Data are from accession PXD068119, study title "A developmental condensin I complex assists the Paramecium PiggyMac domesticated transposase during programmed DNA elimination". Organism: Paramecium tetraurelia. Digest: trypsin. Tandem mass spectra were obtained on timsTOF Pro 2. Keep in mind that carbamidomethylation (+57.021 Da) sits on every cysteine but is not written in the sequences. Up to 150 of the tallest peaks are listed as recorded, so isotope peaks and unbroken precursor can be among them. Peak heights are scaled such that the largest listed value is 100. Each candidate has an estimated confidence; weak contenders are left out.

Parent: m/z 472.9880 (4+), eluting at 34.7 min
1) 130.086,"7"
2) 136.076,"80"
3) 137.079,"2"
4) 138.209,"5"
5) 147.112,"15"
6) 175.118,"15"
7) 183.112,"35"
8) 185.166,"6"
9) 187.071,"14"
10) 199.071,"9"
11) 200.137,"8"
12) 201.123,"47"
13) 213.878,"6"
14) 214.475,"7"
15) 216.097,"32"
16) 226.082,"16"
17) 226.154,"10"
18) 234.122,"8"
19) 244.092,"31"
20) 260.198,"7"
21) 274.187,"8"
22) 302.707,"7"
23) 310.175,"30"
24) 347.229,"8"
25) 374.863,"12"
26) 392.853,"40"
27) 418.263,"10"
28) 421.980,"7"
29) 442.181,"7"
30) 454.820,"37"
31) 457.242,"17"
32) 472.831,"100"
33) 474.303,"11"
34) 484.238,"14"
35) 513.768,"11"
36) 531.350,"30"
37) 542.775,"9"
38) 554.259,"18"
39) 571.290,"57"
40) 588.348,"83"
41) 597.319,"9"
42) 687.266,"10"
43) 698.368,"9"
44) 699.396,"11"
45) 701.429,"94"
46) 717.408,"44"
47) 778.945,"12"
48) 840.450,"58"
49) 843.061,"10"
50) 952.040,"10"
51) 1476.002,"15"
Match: KPEEITKEEYANFYK, probability 0.99
Formula: C87H129N19O28; Theoretical neutral mass: 1887.9254 Da; Share of listed intensity explained: 24%; Bonds covered: 9 of 14; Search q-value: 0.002; Precursor neutral mass: 1887.923 Da
Explained peaks: 130.086 is y1-NH3, 136.076 is Y immonium, 137.079 is Y immonium isotope, 147.112 is y1, 226.154 is b2, 310.175 is y2, 457.242 is y3, 484.238 is b4, 542.775 is b9++, 554.259 is y4-NH3, 571.290 is y4, 597.319 is b5, 698.368 is b6